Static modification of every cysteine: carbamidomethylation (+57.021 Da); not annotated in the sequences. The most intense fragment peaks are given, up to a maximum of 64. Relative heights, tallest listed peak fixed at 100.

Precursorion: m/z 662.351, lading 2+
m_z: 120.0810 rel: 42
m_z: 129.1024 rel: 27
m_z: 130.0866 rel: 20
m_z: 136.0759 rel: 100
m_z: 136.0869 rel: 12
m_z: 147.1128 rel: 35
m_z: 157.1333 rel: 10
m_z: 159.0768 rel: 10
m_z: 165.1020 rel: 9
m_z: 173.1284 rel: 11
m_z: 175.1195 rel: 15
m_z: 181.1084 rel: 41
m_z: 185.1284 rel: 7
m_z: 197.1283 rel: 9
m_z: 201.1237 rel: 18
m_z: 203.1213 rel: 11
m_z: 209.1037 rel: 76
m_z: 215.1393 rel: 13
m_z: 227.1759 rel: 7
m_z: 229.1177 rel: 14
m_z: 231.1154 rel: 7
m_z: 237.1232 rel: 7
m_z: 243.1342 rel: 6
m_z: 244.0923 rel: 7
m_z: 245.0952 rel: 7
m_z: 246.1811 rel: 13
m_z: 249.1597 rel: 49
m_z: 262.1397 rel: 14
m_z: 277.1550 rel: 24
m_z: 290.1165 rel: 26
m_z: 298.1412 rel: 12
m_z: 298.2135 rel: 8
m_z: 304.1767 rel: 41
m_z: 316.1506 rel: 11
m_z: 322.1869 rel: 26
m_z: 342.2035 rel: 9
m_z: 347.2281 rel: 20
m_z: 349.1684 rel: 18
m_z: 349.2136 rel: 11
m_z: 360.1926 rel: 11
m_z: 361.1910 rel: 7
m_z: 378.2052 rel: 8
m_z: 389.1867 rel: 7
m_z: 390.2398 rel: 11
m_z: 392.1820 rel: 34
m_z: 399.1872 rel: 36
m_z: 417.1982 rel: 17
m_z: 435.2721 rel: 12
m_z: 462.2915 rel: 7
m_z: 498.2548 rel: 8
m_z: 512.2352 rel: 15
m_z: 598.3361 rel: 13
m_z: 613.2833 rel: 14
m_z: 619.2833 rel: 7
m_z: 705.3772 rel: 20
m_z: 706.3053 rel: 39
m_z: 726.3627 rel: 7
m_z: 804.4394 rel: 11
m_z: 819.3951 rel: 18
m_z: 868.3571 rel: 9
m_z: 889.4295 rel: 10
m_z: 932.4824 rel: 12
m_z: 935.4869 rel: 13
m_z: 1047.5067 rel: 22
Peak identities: 147.1128 [y1 +K]; 262.1397 [y2 +D]; 349.1684 [y3 +S]; 512.2352 [y4 +Y]; 613.2833 [y5 +T]; 726.3627 [y6 +L]; 889.4295 [y7 +Y]; 209.1037 [b2 +HA]; 322.1869 [b3 +L]; 435.2721 [b4 +I]; 598.3361 [b5 +Y]; 129.1024 [y1-H2O]; 130.0866 [y1-NH3]; 298.1412 [y5-H2O++]; 304.1767 [b3-H2O]; 181.1084 [a2]; 298.2135 [internal ALI]; 360.1926 [internal YLT-H2O]; 378.2052 [internal YLT]; 390.2398 [internal LIY]; 136.0759 [immonium Y]
First choice: HALIYLTYSDK (0.99)
Bonds covered: 9 of 10 | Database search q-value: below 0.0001 | Source protein: Protein CreA (creA, B4EY54)

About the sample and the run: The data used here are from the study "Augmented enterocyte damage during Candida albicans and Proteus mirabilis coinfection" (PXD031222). Organisms in this study: Candida albicans and Proteus mirabilis HI4320. Conditions of this sample: strain: HI4320; medium: KBM cell culture medium; treatment: none (unconditioned medium); time: 5 h. Proteins were proteolysed with trypsin. The peptides were measured on Q Exactive HF.